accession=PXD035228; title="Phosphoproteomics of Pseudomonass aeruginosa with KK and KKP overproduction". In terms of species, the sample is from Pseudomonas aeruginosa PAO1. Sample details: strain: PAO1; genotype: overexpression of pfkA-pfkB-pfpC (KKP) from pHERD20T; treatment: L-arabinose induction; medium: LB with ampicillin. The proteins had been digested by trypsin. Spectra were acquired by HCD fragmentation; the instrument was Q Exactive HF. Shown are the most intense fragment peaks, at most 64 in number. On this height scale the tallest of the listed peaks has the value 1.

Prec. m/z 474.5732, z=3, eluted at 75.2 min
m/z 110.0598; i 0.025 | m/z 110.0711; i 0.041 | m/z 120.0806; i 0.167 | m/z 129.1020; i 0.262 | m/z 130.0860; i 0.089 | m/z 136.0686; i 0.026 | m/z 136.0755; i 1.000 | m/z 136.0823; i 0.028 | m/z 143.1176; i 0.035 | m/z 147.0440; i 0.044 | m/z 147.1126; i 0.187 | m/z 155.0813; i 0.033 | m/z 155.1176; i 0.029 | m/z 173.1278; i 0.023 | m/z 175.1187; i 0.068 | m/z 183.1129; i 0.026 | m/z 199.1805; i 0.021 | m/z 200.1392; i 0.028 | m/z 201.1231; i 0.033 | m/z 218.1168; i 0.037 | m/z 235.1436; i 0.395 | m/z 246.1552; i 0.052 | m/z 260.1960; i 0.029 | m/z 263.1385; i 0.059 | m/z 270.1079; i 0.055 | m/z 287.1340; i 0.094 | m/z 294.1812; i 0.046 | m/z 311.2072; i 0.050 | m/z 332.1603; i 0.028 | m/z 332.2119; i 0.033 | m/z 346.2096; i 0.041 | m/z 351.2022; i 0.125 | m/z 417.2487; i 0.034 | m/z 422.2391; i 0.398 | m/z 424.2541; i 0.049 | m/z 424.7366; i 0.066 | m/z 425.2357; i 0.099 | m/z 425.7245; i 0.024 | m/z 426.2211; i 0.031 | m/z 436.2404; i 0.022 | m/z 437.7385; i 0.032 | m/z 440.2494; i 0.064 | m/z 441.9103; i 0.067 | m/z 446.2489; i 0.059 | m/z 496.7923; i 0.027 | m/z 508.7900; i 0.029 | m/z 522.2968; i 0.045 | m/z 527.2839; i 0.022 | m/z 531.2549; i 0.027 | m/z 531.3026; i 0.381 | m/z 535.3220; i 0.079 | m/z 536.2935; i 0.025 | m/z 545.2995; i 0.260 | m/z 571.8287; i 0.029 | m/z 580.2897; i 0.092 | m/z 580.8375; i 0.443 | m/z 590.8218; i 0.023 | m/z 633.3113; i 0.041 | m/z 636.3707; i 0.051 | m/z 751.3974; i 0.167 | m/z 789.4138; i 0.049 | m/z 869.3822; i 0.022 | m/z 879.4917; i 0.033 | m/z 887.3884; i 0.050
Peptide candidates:
1. YVS(ph)LKDTIAGFK | 99%
Modified residues: phosphorylation on S3; Calculated mass: 1420.7003 Da; Intensity explained: 71%; From protein: ATP synthase subunit beta (atpD, Q9HT20); Position in protein: 416-427; Organism: Pseudomonas aeruginosa; Measured neutral mass: 1420.698 Da
Ion assignments: y1+ +K at 147.1126 | y2+ +F at 294.1812 | y3+ +G at 351.2022 | y4+ +A at 422.2391 | y5+ +I at 535.3220 | y6+ +T at 636.3707 | y7+ +D at 751.3974 | y8+ +K at 879.4917 | y8++ at 440.2494 | y9++ +L at 496.7923 | y10++ +S(ph) at 580.2897 | b2+ +YV at 263.1385 | b7+ at 887.3884 | y1-H2O+ at 129.1020 | y1-NH3+ at 130.0860 | y10-H3PO4++ at 531.3026 | y11-H3PO4++ at 580.8375 | b3-H3PO4+ at 332.1603 | b7-H3PO4+ at 789.4138 | b7-H2O+ at 869.3822 | a2+ at 235.1436 | prec-H3PO4+++ at 441.9103 | immonium F at 120.0806 | immonium Y at 136.0755